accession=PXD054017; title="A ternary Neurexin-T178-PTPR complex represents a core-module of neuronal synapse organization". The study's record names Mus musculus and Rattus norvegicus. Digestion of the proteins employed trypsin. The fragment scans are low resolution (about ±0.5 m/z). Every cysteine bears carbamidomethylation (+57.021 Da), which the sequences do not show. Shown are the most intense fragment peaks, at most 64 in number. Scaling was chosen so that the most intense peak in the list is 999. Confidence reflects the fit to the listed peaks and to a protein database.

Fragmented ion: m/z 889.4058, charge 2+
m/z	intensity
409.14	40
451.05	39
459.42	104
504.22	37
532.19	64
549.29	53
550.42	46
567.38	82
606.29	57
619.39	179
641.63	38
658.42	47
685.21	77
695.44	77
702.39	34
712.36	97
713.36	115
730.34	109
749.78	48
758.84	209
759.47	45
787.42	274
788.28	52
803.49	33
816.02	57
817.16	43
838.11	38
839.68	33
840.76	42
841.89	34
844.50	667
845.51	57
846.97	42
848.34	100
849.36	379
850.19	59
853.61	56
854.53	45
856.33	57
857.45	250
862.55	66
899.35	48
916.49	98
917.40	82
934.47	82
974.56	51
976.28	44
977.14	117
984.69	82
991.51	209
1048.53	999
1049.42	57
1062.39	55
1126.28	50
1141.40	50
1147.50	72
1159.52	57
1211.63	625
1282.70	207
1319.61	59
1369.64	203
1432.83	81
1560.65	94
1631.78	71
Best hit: FNFSAYGM[Oxidation]GPACLQAK
Assignment confidence: confident, 99%
Precursor error: +0.4 ppm
Explained intensity: 67%
Cleavages seen: 12 of 15
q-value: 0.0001
Measured neutral mass: 1776.797 Da
Stretches of unproven order: G7-M8, G9-A11
Marked peaks:
1048.53 → y10
844.50 → y8
1211.63 → y11
787.42 → b7 or y7
758.84 → y14 2+
991.51 → y9 or b9
1282.70 → y12
1369.64 → y13
619.39 → y5
713.36 → b6-NH3
730.34 → b6
459.42 → y4
916.49 → b8-H2O
712.36 → b6-H2O
1560.65 → b14
934.47 → b8
567.38 → b5
1432.83 → b13
1631.78 → b15
1319.61 → b12
816.02 → y15 2+
845.51 → y8 M+1
1159.52 → b11
1049.42 → y10 M+1
606.29 → y11 2+
549.29 → b5-H2O
409.14 → b3
702.39 → a6